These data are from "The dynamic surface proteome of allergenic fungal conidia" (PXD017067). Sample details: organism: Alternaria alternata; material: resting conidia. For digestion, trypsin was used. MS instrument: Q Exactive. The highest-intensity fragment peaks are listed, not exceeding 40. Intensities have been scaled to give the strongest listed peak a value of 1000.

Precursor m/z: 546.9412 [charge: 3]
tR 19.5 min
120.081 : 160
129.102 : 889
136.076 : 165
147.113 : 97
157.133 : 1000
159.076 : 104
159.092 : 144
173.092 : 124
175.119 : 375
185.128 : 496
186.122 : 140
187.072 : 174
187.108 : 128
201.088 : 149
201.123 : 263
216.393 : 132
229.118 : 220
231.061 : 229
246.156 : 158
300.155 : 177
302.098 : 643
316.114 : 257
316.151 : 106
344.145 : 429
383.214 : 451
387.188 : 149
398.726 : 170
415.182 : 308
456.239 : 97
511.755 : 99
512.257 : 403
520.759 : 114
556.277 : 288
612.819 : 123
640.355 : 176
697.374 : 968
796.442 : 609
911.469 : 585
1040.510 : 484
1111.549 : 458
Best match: LADDLAEDVGKEHAR [near certain, 99%]
Modified residues: none | Chemical formula: C68H111N21O26 | Calculated monoisotopic mass: 1637.8009 Da | From protein: ARM repeat-containing protein (AA0117_g11691, A0A177DAA5)
Peak annotations: 157.133 is a2, 159.076 is AD-CO internal, 173.092 is AE-CO internal, 175.119 is y1, 185.128 is b2, 186.122 is GK internal, 187.072 is AD internal, 201.088 is AE internal, 201.123 is DL-CO internal, 229.118 is DL internal, 231.061 is DD internal, 246.156 is y2, 300.155 is b3, 302.098 is ADD internal, 316.114 is AED internal, 344.145 is DDL internal, 383.214 is y3, 387.188 is a4, 398.726 is y7(2+), 415.182 is b4, 456.239 is y8(2+), 511.755 is y9-H2O(2+), 512.257 is y4, 520.759 is y9(2+), 556.277 is y10(2+), 612.819 is y11(2+), 640.355 is y5, 697.374 is y6, 796.442 is y7, 911.469 is y8, 1040.510 is y9, 1111.549 is y10